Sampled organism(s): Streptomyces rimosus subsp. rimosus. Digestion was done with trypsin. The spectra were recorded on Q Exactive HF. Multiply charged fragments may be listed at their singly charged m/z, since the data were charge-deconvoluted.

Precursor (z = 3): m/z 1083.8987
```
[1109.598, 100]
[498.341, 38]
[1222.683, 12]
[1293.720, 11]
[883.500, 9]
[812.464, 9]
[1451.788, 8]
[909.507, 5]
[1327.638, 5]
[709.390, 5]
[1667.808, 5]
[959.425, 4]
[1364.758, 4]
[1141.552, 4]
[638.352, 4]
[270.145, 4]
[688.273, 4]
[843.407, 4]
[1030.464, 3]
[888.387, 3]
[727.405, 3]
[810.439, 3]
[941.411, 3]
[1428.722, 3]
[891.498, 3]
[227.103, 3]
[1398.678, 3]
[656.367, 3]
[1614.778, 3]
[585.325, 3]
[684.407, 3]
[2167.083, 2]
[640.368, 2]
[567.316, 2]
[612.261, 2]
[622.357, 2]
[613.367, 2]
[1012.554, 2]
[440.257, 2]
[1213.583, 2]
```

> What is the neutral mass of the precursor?
From (m/z − 1.00728) × 3 we get 3248.674 Da.

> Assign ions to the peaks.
[(227.10, "internal PE"), (270.15, "b3-H2O"), (498.34, "y4"), (567.32, "b6-H2O"), (585.33, "b6"), (613.37, "y5"), (638.35, "b7-H2O"), (656.37, "b7"), (684.41, "y6"), (709.39, "b8-H2O"), (727.41, "b8"), (810.44, "b9-H2O"), (812.46, "y8"), (883.50, "y9"), (909.51, "b10-H2O"), (1012.55, "y10"), (1109.60, "y11"), (1222.68, "y12"), (1293.72, "y13"), (1364.76, "y14"), (1428.72, "b14"), (1451.79, "y15"), (1614.78, "b16"), (1667.81, "b17-H2O")]

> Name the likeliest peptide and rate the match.
TSVPSLAATVNQC(+57.02)VADALSAALPEAGAADPLLR
Confidence in the match: secure, 99%